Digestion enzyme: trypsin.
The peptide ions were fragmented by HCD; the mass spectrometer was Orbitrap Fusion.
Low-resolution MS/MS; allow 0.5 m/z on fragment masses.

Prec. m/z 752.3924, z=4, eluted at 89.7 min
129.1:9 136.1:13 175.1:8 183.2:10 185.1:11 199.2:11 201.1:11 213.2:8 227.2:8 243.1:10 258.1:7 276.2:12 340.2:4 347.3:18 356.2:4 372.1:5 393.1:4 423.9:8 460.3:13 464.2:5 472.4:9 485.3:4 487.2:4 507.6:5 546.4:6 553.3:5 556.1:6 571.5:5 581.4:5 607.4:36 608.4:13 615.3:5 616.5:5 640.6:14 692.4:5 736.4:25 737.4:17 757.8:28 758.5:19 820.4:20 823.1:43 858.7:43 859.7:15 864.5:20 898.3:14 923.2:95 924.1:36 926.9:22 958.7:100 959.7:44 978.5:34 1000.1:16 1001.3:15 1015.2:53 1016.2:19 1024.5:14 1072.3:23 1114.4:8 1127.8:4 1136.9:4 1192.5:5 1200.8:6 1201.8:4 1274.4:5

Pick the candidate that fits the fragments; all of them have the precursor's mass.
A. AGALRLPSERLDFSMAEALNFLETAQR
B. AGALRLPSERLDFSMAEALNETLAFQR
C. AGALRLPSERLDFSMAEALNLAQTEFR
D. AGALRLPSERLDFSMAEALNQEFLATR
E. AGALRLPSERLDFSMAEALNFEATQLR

The answer is D.

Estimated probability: 99%
Ions assigned:
b_2	129.1
y_1	175.1
y_2-H2O	258.1
y_2	276.2
b_7^2	340.2
y_3	347.3
y_4	460.3
y_9^2	546.4
y_5	607.4
y_5 M+1	608.4
b_12^2	640.6
y_6	736.4
b_14^2 or b_21^3	757.8
b_15^2	823.1
b_16^2	858.7
y_7	864.5
b_17^2	923.2
b_18^2	958.7
y_8 or y_17^2	978.5
b_19^2	1015.2
b_20^2	1072.3
b_22^2	1200.8
b_23^2	1274.4